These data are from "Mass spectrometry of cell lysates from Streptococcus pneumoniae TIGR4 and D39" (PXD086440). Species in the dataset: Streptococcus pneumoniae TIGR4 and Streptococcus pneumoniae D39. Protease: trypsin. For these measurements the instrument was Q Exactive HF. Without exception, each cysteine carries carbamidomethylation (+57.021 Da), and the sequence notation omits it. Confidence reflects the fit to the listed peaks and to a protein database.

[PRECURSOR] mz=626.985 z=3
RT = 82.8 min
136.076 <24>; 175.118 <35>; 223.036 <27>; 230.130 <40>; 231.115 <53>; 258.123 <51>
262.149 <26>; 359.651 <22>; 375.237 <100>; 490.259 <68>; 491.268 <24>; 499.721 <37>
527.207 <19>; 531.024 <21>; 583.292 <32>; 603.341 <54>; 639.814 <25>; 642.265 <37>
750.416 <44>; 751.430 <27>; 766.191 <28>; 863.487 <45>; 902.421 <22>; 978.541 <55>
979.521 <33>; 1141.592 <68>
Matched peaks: {"y_1 +R": 175.118, "y_2 +S": 262.149, "y_3 +L": 375.237, "y_4 +D": 490.259, "y_5 +L": 603.341, "y_6 +F": 750.416, "y_7 +L": 863.487, "y_8 +D": 978.541, "y_9 +Y": 1141.592, "y_10++ +H": 639.814, "b_2-H2O": 258.123, "b_5-H2O": 583.292, "b_8-H2O++": 499.721, "Y immonium": 136.076}
Sequence: QFVPEHYDLFLDLSR (confident)
PTMs: none; Calculated mass: 1877.9312 Da; Explained intensity: 65%; Cleavages seen: 10 of 14; Protein match: Aminopeptidase (pepN, A0A0H2ZN13); Position in protein: 10-24; Species: Streptococcus pneumoniae; Neutral mass: 1877.933 Da; Order not fixed by the main ion series: Q1-E5